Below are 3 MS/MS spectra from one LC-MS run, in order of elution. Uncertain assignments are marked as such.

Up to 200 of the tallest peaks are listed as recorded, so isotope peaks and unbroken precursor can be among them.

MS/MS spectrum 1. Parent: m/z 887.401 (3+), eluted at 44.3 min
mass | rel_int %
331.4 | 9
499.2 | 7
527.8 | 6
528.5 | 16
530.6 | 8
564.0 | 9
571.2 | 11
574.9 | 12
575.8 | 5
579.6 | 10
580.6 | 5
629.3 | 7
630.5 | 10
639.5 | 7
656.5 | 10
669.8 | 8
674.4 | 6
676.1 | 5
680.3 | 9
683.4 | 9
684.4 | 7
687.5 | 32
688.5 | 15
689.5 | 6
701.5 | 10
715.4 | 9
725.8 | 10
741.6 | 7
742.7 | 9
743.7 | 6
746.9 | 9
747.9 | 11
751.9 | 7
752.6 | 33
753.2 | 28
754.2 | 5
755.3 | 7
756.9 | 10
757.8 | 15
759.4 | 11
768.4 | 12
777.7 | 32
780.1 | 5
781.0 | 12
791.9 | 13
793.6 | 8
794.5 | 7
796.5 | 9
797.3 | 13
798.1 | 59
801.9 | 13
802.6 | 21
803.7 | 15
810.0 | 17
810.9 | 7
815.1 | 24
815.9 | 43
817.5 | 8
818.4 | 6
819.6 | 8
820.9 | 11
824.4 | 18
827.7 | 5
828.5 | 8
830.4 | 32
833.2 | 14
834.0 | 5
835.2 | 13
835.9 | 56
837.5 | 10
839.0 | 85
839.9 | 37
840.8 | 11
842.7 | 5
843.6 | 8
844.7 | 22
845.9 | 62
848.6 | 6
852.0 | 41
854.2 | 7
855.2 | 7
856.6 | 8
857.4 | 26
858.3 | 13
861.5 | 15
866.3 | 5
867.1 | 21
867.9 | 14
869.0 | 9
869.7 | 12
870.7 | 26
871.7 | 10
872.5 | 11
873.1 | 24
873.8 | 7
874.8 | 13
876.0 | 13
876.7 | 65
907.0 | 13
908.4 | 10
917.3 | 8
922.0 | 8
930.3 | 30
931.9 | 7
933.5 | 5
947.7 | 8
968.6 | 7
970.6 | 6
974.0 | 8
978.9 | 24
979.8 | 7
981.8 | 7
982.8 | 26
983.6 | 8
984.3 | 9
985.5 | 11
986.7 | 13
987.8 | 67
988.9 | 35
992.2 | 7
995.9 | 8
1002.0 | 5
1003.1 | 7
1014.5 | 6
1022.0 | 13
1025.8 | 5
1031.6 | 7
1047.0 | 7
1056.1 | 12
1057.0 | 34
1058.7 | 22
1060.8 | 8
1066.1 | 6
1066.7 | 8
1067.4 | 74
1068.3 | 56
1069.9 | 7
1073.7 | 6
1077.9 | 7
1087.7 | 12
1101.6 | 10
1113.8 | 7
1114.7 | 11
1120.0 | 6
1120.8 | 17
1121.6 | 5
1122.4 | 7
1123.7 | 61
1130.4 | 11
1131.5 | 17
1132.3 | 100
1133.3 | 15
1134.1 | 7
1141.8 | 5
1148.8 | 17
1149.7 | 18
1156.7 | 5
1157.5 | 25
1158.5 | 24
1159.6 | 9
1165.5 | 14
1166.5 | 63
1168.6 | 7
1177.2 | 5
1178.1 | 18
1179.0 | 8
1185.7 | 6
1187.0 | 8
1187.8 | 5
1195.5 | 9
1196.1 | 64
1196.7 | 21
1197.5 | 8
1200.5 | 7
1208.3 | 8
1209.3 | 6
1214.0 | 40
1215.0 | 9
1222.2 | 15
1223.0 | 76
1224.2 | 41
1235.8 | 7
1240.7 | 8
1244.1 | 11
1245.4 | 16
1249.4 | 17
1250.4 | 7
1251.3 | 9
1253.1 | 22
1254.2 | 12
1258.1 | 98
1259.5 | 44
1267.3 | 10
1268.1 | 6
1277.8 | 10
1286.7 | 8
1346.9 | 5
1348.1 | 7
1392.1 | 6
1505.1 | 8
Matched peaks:
331.4 y_3
687.5 y_6
802.6 y_7
917.3 y_8
752.6 y_13++
810.0 y_14++
907.0 y_16++
1067.4 y_18++
985.5 b_7
1157.5 b_9
756.9 b_12++
872.5 b_14++
930.3 b_15++
987.8 b_16++
1165.5 b_19++
777.7 b_19+++
1222.2 b_20++
1131.5 y_19++ or y_10-NH3
688.5 y_6 M+1
Best candidate: VNK[Carbamidomethyl]EC[Carbamidomethyl]C[Carbamidomethyl]HGDLLEC[Carbamidomethyl]ADDRAELAK (weak); else [Carbamidomethyl]-VNKEC[Carbamidomethyl]C[Carbamidomethyl]HGDLLEC[Carbamidomethyl]ADDRAELAK (very weak); else VNKE[Carbamidomethyl]C[Carbamidomethyl]C[Carbamidomethyl]HGDLLEC[Carbamidomethyl]ADDRAELAK (very weak)
Localization is not certain.
Precursor neutral mass: 2659.181 Da

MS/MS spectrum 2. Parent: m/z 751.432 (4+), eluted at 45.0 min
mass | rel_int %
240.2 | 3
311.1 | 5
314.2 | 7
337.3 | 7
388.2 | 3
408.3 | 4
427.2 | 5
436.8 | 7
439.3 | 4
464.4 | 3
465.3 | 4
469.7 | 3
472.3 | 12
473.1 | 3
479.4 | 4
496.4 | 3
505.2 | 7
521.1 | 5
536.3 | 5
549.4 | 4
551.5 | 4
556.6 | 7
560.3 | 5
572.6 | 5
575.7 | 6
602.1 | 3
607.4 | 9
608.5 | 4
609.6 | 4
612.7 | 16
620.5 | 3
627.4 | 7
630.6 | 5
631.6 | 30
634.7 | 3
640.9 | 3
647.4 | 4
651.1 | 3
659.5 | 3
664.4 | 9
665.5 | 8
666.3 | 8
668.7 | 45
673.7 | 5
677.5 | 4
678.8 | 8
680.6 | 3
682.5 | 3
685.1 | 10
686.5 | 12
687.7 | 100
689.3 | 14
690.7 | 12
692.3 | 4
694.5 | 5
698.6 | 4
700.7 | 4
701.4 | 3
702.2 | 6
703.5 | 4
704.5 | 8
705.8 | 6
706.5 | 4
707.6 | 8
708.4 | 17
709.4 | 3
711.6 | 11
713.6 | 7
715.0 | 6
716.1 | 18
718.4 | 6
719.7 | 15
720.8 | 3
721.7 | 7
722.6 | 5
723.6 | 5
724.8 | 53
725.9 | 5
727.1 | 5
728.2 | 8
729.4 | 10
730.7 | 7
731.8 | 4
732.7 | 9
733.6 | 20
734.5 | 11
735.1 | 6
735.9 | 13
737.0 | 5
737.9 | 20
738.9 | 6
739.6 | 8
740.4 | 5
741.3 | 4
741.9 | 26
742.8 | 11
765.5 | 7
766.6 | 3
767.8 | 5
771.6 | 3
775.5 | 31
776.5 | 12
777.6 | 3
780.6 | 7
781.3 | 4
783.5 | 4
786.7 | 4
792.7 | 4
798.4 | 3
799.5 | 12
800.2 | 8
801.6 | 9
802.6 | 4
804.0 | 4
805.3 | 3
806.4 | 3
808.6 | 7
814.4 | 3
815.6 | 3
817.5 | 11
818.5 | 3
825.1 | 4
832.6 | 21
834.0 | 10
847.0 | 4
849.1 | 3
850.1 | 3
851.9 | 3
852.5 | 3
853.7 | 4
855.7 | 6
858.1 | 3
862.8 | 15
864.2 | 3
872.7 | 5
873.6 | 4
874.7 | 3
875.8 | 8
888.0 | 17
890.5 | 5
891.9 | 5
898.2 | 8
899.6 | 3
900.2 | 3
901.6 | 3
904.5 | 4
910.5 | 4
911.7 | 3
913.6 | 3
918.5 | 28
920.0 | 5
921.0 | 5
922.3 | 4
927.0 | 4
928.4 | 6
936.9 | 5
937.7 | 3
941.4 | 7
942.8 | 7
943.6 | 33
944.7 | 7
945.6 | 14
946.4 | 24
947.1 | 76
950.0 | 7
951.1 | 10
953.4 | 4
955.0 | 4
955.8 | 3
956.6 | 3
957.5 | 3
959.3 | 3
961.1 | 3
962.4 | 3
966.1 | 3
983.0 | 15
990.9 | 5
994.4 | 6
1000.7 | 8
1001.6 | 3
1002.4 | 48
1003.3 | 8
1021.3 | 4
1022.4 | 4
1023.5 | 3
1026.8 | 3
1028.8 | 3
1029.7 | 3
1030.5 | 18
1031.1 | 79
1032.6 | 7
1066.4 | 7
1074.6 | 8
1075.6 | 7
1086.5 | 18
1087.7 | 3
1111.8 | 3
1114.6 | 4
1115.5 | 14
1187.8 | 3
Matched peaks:
687.7 y_19+++
607.4 b_7
704.5 b_8
775.5 b_9
943.6 b_11
472.3 b_11++
1111.8 b_13
689.3 b_16++
724.8 b_17++
686.5 b_8-H2O
631.6 b_15-H2O++ or y_17+++
862.8 y_15++ or b_26+++
608.5 b_7 M+1
776.5 b_9 M+1
944.7 b_11 M+1
Best candidate: KPAAAPAPAPAPAPAPAKPK[Carbamidomethyl]EEKIDLSAIK (very weak); else KPAAAPAPAPAPAPAPAK[Carbamidomethyl]PKEEKIDLSAIK (very weak); else KPAAAPAPAPAPAPAPAKPKE[Carbamidomethyl]EKIDLSAIK (very weak); else KPAAAPAPAPAPAPAPAKPKEE[Carbamidomethyl]KIDLSAIK (very weak)
Localization is not certain.
Precursor neutral mass: 3001.699 Da

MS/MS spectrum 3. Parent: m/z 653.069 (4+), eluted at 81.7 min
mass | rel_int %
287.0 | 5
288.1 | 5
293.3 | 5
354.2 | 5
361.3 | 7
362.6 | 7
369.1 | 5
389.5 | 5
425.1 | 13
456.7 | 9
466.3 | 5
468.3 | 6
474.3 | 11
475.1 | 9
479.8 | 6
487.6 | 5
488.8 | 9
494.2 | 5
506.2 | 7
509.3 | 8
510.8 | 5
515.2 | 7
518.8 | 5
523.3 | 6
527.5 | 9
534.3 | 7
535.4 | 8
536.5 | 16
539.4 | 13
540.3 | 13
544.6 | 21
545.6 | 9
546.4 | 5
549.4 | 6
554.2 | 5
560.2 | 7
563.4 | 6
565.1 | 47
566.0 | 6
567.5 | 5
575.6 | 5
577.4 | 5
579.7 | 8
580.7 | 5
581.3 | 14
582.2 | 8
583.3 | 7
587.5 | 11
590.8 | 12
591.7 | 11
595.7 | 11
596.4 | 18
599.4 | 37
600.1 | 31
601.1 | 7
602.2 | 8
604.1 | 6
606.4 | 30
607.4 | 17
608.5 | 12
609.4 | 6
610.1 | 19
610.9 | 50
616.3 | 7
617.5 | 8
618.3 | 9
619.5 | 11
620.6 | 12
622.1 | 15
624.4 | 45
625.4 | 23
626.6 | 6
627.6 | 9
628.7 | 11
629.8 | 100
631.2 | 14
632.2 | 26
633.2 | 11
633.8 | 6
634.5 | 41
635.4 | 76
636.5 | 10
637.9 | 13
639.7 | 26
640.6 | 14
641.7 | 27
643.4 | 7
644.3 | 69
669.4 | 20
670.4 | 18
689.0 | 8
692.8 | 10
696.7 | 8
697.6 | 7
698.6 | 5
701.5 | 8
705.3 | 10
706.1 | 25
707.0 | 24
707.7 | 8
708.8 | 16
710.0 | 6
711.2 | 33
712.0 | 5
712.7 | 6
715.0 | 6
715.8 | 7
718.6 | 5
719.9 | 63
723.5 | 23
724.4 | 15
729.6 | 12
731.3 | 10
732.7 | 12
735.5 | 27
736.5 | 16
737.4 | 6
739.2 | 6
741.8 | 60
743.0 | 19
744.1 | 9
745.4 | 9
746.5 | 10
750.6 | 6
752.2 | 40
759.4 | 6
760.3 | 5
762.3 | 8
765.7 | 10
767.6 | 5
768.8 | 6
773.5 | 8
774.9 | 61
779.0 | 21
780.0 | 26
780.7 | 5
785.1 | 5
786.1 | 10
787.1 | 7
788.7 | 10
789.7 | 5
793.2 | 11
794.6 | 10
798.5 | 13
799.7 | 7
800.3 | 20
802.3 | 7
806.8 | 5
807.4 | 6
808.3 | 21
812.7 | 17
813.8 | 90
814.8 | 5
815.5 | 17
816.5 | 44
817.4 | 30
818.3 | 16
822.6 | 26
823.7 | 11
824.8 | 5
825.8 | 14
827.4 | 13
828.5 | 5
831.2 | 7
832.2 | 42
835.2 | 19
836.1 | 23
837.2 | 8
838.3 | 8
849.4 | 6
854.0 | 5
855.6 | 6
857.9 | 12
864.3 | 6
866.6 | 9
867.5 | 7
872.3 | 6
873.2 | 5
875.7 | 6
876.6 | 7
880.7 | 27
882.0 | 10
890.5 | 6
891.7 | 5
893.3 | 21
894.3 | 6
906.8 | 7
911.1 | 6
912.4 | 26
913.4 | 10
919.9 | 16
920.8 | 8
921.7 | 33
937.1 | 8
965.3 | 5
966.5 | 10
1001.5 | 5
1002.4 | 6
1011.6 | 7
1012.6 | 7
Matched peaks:
288.1 y_2
669.4 y_5
798.5 y_6
912.4 y_7
1011.6 y_8
599.4 y_9++
705.3 y_11++
779.0 y_12++
822.6 y_13++
494.2 b_4
966.5 b_8
774.9 b_19+++
913.4 y_7 M+1
Best candidate: GIWHN[Deamidated]DNKSFLVWVNEEDHLR (weak); else GIWHNDN[Deamidated]KSFLVWVNEEDHLR (weak)
Localization is not certain.
Source protein: Creatine kinase M-type (Ckm, P07310)
Precursor neutral mass: 2608.247 Da

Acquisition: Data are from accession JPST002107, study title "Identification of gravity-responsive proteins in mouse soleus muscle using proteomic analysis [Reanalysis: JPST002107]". Sample from Mus musculus. The sample: strain: C57BL/6J; material: soleus muscle; treatment: hypergravity. Digestion enzyme: trypsin. Source instrument: LTQ Orbitrap Elite. Fragment masses are of low resolution, good to about 0.5 m/z.